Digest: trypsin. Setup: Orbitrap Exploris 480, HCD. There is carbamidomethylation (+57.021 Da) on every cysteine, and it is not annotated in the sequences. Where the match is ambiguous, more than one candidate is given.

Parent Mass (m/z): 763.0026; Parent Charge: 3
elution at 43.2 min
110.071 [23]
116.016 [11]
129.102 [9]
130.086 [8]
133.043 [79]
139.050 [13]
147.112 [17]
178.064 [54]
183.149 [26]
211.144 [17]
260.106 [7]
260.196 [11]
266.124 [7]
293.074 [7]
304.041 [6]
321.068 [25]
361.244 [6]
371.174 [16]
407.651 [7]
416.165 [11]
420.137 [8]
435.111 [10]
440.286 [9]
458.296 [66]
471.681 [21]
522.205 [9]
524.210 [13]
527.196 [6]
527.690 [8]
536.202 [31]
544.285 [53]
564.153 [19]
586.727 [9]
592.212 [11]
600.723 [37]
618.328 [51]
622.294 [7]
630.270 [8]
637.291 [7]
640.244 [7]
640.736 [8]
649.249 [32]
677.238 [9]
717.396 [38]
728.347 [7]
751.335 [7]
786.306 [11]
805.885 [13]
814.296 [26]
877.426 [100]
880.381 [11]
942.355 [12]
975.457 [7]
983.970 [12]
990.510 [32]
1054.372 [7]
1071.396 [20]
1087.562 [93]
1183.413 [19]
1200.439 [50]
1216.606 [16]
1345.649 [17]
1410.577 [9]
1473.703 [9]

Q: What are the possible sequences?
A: CCNELHQEEPLCVCPTLK 99%

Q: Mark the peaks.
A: 110.071 is imm(H), 129.102 is y1-H2O+, 130.086 is y1-NH3+, 133.043 is a1+, 147.112 is y1+, 183.149 is internal PL-CO, 211.144 is internal PL, 260.106 is internal CV, 260.196 is y2+, 266.124 is internal HQ, 293.074 is a2+, 321.068 is b2+, 361.244 is y3+, 371.174 is internal PLC, 407.651 is b6++, 420.137 is internal CVC, 435.111 is b3+, 440.286 is y4-H2O+, 458.296 is y4+, 471.681 is b7++, 524.210 is internal HQEE, 527.196 is b8-H2O++, 527.690 is b8-NH3++, 536.202 is b8++, 544.285 is y9++, 564.153 is b4+, 592.212 is b9-NH3++, 600.723 is b9++, 618.328 is y5+, 630.270 is internal PLCVC, 640.244 is b10-H2O++, 640.736 is b10-NH3++, 649.249 is b10++, 677.238 is b5+, 717.396 is y6+, 728.347 is y12-H2O++, 786.306 is a6+, 805.885 is y13++, 814.296 is b6+, 877.426 is y7+, 942.355 is b7+, 975.457 is y16-NH3++, 983.970 is y16++, 990.510 is y8+, 1054.372 is b8-NH3+, 1071.396 is b8+, 1087.562 is y9+, 1183.413 is b9-NH3+, 1200.439 is b9+, 1216.606 is y10+, 1345.649 is y11+, 1410.577 is b11+, 1473.703 is y12+

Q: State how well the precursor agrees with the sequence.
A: m/z (calc) = 763.0040; error = -1.8 ppm.

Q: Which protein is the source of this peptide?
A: Napin-2 (P01090, Brassica napus), residues 105 to 122 (not unique: other genes encoding it, 28).

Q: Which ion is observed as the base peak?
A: The signal at m/z 877.426 corresponds to y7+, namely the last 7 residues (CVCPTLK), charge 1+.